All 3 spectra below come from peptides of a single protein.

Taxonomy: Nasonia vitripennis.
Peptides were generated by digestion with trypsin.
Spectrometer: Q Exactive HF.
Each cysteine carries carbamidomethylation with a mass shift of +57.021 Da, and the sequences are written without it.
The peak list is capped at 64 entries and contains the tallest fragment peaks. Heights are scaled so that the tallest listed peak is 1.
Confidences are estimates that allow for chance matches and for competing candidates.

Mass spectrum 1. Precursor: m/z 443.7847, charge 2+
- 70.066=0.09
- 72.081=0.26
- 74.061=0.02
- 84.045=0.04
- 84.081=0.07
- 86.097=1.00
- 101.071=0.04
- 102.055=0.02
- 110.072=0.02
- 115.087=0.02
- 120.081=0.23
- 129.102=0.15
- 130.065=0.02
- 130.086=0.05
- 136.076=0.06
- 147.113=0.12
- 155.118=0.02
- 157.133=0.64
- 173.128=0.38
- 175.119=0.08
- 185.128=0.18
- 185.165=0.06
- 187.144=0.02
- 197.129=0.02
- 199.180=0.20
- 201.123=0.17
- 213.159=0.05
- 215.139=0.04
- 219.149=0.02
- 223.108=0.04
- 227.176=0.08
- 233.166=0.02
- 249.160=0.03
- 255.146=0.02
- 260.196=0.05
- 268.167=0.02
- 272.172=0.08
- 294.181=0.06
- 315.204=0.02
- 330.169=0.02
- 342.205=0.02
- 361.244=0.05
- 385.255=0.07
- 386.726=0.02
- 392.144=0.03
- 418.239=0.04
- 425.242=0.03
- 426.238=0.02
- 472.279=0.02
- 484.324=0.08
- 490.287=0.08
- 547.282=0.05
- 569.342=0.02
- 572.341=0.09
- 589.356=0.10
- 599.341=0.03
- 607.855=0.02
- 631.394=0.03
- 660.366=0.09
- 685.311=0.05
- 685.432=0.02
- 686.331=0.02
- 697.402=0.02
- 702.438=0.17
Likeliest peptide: AILVETLK
Reliability: 99%
Fragment assignments: {"72.081": "immonium V", "74.061": "immonium T", "84.045": "immonium E-H2O", "84.081": "immonium K-NH3", "86.097": "immonium L/I", "102.055": "immonium E", "129.102": "y1-H2O", "130.086": "y1-NH3", "147.113": "y1", "157.133": "a2", "185.128": "b2", "185.165": "internal-LV-CO", "187.144": "internal-TL-CO", "197.129": "internal-TL-H2O", "213.159": "internal-LV", "215.139": "internal-TL", "260.196": "y2", "342.205": "internal-LVE", "361.244": "y3", "472.279": "y4-H2O", "490.287": "y4", "589.356": "y5", "702.438": "y6"}
Probably co-isolated: ILRGEQFVIPR [z=3] - y1 175.119, b2 227.176, y2 272.172, y3 385.255, y4 484.324, b5 569.342, y5 631.394, b6 697.402

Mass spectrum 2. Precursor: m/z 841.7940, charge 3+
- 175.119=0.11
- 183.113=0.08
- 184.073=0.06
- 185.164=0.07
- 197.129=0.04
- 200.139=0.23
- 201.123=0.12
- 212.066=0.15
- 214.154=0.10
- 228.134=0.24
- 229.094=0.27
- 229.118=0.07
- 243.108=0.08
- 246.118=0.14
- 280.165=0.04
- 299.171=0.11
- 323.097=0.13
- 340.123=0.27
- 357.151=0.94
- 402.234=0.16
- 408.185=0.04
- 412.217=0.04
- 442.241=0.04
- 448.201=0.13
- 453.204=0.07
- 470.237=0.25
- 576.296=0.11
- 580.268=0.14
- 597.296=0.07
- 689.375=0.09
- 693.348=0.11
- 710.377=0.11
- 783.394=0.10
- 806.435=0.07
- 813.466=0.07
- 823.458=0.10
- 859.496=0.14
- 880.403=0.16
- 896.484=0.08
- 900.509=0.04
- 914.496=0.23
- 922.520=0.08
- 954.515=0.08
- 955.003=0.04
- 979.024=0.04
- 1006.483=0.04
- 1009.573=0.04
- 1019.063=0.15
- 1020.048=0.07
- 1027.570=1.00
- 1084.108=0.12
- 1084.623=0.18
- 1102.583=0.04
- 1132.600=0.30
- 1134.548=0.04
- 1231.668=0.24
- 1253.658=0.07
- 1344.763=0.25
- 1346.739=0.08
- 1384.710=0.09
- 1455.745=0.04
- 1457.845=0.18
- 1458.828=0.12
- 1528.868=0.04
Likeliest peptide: NNQIPSLNNALLVCLGLLKGEDK
Reliability: 99%
Fragment assignments: {"183.113": "internal-SL-H2O", "200.139": "internal-LN-CO", "201.123": "internal-SL", "212.066": "b2-NH3", "228.134": "internal-LN", "229.094": "b2", "243.108": "internal-NQ", "299.171": "internal-NAL", "340.123": "b3-NH3", "357.151": "b3", "412.217": "internal-PSLN", "442.241": "a4", "448.201": "y4", "453.204": "b4-NH3", "470.237": "b4", "576.296": "y5", "597.296": "internal-PSLNNA", "689.375": "y6", "813.466": "y15-NH3++", "859.496": "y8", "979.024": "y18++", "1019.063": "y19-NH3++", "1027.570": "y19++", "1084.108": "y20++", "1132.600": "y10", "1231.668": "y11", "1344.763": "y12", "1457.845": "y13", "1528.868": "y14"}

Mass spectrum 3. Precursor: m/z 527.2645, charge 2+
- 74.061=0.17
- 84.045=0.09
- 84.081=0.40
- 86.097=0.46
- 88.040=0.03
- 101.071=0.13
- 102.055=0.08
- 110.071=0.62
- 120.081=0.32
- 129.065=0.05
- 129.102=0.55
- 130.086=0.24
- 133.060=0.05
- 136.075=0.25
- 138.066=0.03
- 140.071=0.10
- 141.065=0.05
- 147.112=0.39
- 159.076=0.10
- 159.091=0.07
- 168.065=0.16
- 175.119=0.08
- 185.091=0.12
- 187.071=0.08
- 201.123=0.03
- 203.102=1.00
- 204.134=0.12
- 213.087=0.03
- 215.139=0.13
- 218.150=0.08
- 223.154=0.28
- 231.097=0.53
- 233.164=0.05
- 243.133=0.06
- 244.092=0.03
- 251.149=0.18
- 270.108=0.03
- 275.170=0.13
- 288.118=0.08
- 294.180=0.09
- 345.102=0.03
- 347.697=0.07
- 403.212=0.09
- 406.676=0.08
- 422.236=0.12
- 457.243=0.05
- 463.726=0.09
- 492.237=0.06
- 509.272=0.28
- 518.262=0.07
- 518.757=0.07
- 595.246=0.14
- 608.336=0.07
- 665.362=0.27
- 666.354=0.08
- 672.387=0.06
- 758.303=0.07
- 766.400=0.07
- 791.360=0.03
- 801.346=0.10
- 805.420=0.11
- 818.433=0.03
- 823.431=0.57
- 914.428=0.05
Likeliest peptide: TEGTGVSFAGK
Reliability: 99%
Fragment assignments: {"74.061": "a1", "84.045": "immonium E-H2O", "84.081": "immonium K-NH3", "101.071": "internal-AG-CO", "102.055": "immonium E", "120.081": "immonium F", "129.065": "internal-AG", "129.102": "y1-H2O", "130.086": "y1-NH3", "141.065": "internal-GT-H2O", "147.112": "y1", "159.076": "internal-GT", "187.071": "internal-EG", "203.102": "a2", "204.134": "y2", "213.087": "b2-H2O", "231.097": "b2", "270.108": "b3-H2O", "275.170": "y3", "288.118": "b3", "403.212": "y9-H2O++", "422.236": "y4", "492.237": "y5-NH3", "509.272": "y5", "518.262": "precursor-H2O++", "518.757": "precursor-NH3++", "608.336": "y6", "665.362": "y7", "766.400": "y8", "805.420": "y9-H2O", "823.431": "y9"}
Probably co-isolated: HINDDYFK [z=2] - b2 251.149, y2 294.180, y3 457.243, b5 595.246, b6 758.303, y7 914.428

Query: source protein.
Ran-GTPase activating protein 1 C-terminal domain-containing protein (100122043, A0A7M7HD47).

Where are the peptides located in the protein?
TEGTGVSFAGK (20-30), AILVETLK (345-352), NNQIPSLNNALLVCLGLLKGEDK (496-518).

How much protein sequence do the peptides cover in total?
A total of 42 of 587 residues (7%).